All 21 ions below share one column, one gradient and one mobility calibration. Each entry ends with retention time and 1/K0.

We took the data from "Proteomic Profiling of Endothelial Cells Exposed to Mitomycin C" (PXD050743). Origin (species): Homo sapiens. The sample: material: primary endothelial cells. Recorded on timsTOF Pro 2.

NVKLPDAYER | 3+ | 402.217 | 17.4 min | 0.746
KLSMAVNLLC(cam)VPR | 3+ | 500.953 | 44.4 min | 0.806
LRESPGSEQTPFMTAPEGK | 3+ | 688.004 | 22.8 min | 0.866
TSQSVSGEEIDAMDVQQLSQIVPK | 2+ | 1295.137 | 53.7 min | 1.302
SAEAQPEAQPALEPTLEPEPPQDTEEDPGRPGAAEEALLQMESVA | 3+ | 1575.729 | 57.0 min | 1.262
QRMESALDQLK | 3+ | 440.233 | 19.6 min | 0.751
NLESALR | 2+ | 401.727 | 16.0 min | 0.746
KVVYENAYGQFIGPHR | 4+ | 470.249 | 25.2 min | 0.799
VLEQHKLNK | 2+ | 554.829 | 6.4 min | 0.881
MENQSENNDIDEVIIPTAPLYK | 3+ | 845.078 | 50.9 min | 1.056
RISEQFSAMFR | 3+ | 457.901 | 32.4 min | 0.773
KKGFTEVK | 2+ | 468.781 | 6.0 min | 0.805
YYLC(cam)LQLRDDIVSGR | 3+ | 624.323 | 45.1 min | 0.855
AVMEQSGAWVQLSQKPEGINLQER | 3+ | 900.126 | 41.5 min | 1.038
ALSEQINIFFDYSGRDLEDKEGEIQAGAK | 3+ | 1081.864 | 52.4 min | 1.117
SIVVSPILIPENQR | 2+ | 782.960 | 47.4 min | 1.023
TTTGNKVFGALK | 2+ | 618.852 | 18.2 min | 0.944
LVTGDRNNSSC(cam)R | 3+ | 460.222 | 6.0 min | 0.757
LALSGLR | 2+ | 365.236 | 7.4 min | 0.732
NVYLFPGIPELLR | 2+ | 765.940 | 61.7 min | 1.031
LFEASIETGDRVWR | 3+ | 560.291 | 35.7 min | 0.863